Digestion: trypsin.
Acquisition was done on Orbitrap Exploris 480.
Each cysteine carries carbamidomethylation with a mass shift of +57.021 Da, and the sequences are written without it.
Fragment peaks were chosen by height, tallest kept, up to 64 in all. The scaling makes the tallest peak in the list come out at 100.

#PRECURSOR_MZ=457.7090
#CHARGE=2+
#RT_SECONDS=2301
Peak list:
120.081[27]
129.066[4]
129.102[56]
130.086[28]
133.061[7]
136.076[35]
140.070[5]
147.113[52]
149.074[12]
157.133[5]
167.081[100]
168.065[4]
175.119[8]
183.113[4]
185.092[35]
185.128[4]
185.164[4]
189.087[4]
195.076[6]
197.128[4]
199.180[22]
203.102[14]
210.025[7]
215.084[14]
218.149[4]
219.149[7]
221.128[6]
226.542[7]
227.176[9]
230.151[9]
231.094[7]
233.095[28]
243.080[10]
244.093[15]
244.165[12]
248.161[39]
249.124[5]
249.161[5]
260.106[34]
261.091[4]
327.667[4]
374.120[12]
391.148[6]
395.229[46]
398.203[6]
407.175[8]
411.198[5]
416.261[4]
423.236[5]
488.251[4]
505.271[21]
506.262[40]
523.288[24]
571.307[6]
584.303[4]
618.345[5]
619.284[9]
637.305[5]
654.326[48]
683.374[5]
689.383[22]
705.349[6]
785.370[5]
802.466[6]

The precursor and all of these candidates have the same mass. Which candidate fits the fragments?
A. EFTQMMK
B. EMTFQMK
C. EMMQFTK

Answer: C, EMMQFTK.

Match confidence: 99%
Ion assignments: imm F at 120.08, y1-H2O at 129.10, y1-NH3 at 130.09, y1 at 147.11, internal FT-CO at 221.13, y2-H2O at 230.15, a2 at 233.10, b2-H2O at 243.08, y2 at 248.16, internal FT at 249.12, internal MQ at 260.11, b2 at 261.09, y5++ at 327.67, b3-H2O at 374.12, internal MMQ at 391.15, y3 at 395.23, internal MQF at 407.18, y4-NH3 at 506.26, y4 at 523.29, y5-NH3 at 637.31, y5 at 654.33, y6 at 785.37